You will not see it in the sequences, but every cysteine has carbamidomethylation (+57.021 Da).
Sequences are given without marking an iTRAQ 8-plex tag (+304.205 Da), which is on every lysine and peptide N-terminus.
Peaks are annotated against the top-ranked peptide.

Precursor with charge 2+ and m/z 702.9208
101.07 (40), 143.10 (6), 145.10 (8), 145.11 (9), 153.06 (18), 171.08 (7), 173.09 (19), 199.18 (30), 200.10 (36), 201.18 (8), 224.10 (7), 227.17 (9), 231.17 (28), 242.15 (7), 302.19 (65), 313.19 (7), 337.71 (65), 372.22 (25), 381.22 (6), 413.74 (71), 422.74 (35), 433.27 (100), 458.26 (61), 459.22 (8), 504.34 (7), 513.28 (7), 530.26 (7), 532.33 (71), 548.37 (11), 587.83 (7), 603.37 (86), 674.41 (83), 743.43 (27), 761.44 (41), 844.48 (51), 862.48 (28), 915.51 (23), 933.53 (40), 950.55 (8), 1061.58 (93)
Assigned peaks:
m/z 231.17: y2+
m/z 433.27: b1+
m/z 532.33: b2+
m/z 603.37: b3+
m/z 674.41: b4+
m/z 761.44: b5+
m/z 862.48: b6+
m/z 933.53: b7+
m/z 1061.58: b8+
m/z 743.43: b5-H2O+
m/z 844.48: b6-H2O+
m/z 915.51: b7-H2O+
m/z 504.34: a2+
m/z 173.09: internal TA
m/z 199.18: internal LL-CO
m/z 200.10: internal AQ
m/z 227.17: internal LL
m/z 242.15: internal QL
m/z 313.19: internal AQL
m/z 101.07: Imm-Q
Possible peptides:
- QVAASTAQLLV (0.99)
Elemental formula: C55[13C]7H109N16[15N]O19; Calculated monoisotopic mass: 1403.8291 Da; Precursor error: -1.4 ppm; Explained intensity: 65%; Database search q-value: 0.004; Neutral mass: 1403.827 Da; Peptide ends: one end was not made by the enzyme; Residues the ladder does not order: L10-V11

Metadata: Cleaved with trypsin. Instrument for these spectra: Q Exactive.